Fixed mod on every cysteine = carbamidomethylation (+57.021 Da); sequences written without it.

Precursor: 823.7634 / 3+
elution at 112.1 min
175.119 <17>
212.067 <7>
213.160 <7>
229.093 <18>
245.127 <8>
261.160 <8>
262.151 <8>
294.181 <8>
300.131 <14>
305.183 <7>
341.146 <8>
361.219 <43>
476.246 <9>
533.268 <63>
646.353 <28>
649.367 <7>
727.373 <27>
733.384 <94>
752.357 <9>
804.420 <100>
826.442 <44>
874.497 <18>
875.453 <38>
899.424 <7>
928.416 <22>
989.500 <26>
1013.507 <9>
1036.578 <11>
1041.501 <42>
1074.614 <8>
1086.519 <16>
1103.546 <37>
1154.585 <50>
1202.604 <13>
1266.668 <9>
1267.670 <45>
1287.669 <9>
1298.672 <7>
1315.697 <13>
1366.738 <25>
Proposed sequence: AAFSEGVEHIILVNNAASLGDVSR, probability 0.99
PTMs: none
Chemical formula: C107H173N31O36
Precursor error: +1.0 ppm
Cleavages seen: 15 of 23
Source protein: Sepiapterin reductase (A0A8C4FCE9)
Residues: 130-153
Residues whose order the peaks leave open: A1-H9
Peak annotations:
  175.119 y1
  213.160 int LV
  229.093 int NN
  245.127 y2-NH3
  262.151 y2
  300.131 int NNA
  361.219 y3
  476.246 y4
  533.268 y5
  646.353 y6
  733.384 y7
  804.420 y8
  875.453 y9
  928.416 b9
  989.500 y10
  1013.507 a10
  1041.501 b10
  1086.519 y11-NH3
  1103.546 y11
  1154.585 b11
  1202.604 y12
  1267.670 b12
  1298.672 y13-NH3
  1315.697 y13
  1366.738 b13

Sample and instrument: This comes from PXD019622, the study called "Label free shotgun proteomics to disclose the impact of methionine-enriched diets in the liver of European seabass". The sample is from Dicentrarchus labrax. Sample conditions: material: liver; time: 85 days of feeding. The protease here was trypsin. Acquisition was done on Q Exactive.